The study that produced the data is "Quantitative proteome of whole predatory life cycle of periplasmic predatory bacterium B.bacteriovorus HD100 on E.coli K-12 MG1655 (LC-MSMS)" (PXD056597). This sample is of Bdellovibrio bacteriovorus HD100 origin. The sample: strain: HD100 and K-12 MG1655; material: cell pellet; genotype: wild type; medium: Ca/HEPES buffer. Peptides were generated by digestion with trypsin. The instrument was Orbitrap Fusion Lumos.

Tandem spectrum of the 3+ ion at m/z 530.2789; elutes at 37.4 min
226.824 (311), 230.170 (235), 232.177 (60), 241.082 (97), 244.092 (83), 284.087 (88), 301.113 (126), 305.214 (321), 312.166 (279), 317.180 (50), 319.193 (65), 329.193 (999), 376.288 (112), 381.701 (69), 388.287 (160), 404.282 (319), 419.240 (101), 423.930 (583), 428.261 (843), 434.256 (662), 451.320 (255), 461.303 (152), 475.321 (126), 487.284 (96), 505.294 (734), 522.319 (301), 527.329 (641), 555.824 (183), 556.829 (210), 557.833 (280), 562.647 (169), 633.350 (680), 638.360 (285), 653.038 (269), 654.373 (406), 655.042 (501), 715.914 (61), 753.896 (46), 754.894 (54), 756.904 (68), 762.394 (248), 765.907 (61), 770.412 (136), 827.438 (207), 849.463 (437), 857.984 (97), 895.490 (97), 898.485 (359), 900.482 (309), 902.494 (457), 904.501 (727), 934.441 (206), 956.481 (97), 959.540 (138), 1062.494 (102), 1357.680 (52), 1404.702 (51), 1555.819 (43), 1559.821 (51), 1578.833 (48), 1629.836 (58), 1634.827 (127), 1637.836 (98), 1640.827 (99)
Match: [+304.2071]-EAQEGDQVVPGR
ID confidence: 0.99
Modifications: a TMTpro tag on the N-terminus; Molecular formula: C60[13C]7H110N18[15N]2O24; Monoisotopic mass: 1587.8177 Da; Share of listed intensity explained: 44%; Cleavages seen: 10 of 11; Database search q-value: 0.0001; From protein: Protein-glutamate methylesterase/protein-glutamine glutaminase (cheB, P62635); Order not fixed by the main ion series: G11-R12
Fragment ions: 329.193 [y3], 428.261 [y4], 527.329 [y5], 770.412 [y7], 827.438 [y8], 956.481 [y9], 434.256 [b1], 505.294 [b2], 633.350 [b3], 762.394 [b4], 934.441 [b6], 1062.494 [b7], 1357.680 [b10], 312.166 [y3-17], 638.360 [y6-17], 487.284 [b2-18], 244.092 [int(DQ)], 301.113 [int(GDQ)], 305.214 [whole tag]